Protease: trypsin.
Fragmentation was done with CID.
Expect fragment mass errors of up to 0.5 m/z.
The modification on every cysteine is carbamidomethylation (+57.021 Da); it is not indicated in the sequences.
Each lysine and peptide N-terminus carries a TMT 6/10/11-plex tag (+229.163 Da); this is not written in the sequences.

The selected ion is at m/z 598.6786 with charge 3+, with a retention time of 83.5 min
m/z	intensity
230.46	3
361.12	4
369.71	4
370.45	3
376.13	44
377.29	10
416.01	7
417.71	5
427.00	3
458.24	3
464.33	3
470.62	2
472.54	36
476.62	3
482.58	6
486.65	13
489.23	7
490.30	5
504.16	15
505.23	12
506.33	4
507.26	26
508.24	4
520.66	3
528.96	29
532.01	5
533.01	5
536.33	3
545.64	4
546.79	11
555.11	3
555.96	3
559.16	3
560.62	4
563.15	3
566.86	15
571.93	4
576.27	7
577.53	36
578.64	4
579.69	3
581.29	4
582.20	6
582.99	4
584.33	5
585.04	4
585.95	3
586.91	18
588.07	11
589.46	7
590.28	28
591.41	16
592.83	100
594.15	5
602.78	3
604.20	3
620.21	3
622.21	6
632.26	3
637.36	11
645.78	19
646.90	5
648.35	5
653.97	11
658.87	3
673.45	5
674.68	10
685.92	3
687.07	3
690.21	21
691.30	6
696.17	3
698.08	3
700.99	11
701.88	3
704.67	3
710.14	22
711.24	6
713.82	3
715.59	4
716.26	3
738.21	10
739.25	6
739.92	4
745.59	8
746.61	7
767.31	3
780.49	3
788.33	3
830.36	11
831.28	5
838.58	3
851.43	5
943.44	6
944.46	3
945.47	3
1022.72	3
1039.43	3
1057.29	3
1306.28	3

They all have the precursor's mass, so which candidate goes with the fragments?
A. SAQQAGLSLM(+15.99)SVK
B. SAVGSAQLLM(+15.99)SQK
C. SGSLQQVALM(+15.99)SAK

B, which is SAVGSAQLLM(+15.99)SQK.

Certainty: almost certain, 99%
Matched peaks: y1 = 376.13 | y1 M+1 = 377.29 | b8++ = 472.54 | y2 = 504.16 | b9++ = 528.96 | y7++ = 546.79 | precursor-H2O+++ = 592.83 | b12-H2O++ = 700.99 | b12++ = 710.14 | y4 = 738.21 | b7 = 830.36 | b7 M+1 = 831.28 | y5 = 851.43 | b8 = 943.44 | b8 M+1 = 944.46